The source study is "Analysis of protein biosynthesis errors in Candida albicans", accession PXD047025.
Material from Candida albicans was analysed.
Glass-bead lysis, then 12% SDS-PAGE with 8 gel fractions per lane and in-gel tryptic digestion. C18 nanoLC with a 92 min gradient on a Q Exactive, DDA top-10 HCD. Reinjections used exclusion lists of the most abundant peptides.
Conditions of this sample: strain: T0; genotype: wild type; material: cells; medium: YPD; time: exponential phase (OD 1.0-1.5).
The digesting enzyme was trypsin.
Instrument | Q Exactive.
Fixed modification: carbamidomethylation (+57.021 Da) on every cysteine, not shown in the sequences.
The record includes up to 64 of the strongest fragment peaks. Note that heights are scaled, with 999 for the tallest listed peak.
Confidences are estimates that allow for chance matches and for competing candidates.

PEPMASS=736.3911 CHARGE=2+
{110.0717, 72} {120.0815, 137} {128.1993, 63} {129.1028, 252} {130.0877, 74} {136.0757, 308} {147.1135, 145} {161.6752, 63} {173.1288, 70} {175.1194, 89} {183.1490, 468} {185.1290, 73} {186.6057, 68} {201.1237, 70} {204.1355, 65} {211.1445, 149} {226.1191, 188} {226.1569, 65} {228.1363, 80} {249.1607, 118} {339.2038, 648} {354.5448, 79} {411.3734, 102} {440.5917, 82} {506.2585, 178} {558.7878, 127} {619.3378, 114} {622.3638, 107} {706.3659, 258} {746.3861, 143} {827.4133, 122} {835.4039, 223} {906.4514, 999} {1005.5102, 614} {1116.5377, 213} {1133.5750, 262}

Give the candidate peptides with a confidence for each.
1. GAPIQVAESIGSGSAK [99%]

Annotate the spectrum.
129.10 y1-H2O
130.09 y1-NH3
147.11 y1
183.15 int PI-CO
201.12 y2-NH3
211.14 int PI
226.12 b3
339.20 b4
506.26 y6
558.79 y12-NH3++
619.34 y7
706.37 y8
835.40 y9
906.45 y10
1005.51 y11
1116.54 y12-NH3
1133.58 y12

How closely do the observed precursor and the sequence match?
The deviation from the calculated m/z of 736.3912 is -0.1 ppm.

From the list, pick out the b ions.
b3 and b4.